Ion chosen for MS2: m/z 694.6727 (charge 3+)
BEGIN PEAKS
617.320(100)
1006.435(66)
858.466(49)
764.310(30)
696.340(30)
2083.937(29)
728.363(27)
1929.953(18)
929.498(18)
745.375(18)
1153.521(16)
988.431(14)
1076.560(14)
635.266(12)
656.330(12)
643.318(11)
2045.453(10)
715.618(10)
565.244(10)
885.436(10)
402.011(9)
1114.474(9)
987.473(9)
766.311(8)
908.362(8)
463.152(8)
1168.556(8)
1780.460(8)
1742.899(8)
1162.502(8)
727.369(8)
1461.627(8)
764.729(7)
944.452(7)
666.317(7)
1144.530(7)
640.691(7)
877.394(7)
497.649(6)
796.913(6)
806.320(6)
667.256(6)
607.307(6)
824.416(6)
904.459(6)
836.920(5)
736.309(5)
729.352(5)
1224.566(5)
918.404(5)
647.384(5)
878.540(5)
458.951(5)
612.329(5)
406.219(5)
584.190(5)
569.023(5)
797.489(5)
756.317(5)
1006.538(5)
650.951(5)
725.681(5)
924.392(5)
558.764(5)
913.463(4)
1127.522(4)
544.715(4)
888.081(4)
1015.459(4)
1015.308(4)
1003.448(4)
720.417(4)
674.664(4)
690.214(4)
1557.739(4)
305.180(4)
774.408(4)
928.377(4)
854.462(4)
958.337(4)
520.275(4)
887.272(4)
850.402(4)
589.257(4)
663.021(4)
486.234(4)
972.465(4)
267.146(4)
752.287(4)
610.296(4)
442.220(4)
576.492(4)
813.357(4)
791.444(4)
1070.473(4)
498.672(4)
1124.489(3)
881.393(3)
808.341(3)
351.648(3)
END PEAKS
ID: VTTM[Oxidation]DAELEFAIQPNTTGK
Probability: 99%
Modifications: oxidation on M4
Chemical formula: C89H144N22O33S
Mass error: -1.2 ppm
Intensity explained: 42%
Annotated peaks:
m/z 305.180: y3
m/z 520.275: y5
m/z 617.320: y6
m/z 635.266: b6
m/z 727.369: y7-H2O
m/z 728.363: y7-NH3
m/z 745.375: y7
m/z 764.310: b7
m/z 858.466: y8
m/z 877.394: b8
m/z 929.498: y9
m/z 988.431: b9-H2O
m/z 1006.435: b9
m/z 1076.560: y10
m/z 1153.521: b10

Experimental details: Organism of origin: Homo sapiens. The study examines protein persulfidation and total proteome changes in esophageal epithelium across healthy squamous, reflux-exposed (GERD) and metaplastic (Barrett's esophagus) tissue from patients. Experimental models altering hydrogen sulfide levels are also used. Sample conditions: material: esophageal biopsy. Peptides were generated by digestion with trypsin. The instrument was timsTOF Pro 2.